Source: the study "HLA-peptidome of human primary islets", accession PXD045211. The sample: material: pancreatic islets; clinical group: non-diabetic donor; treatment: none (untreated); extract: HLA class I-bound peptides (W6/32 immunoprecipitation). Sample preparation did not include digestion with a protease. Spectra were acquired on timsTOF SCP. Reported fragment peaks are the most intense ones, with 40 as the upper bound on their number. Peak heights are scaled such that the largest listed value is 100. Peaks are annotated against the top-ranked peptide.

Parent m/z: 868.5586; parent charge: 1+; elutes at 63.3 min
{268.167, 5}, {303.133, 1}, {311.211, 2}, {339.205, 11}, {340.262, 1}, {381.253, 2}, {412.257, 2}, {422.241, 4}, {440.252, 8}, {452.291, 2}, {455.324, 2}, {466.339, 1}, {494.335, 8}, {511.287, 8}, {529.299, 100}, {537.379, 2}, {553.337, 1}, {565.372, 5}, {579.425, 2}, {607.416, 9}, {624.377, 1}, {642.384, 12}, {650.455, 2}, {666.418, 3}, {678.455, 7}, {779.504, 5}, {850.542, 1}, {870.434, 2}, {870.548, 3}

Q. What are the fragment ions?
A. y6 at 529.299, y7 +I at 642.384, b3 +LLI at 340.262, b5 +PG at 494.335, b6 +L at 607.416, b7 +A at 678.455, b8 +T at 779.504, y6-H2O at 511.287, y7-H2O at 624.377, a5 at 466.339, a6 at 579.425, a7 at 650.455, p-H2O at 850.542, int IPG at 268.167, int PGLA at 339.205, int LIPG at 381.253, int PGLAT at 440.252

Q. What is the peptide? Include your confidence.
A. {"LLIPGLATA": "99%"}

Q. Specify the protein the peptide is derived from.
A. NADH dehydrogenase [ubiquinone] 1 alpha subcomplex subunit 1 (NDUFA1, O15239), residues 16 to 24.

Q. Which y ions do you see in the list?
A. y6 and y7.

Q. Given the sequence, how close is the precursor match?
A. theoretical_mz=868.5502; error=+9.6 ppm.

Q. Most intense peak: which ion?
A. The peak at m/z 529.299 is assigned to y6, which represents the last 6 residues (PGLATA), charge 1+.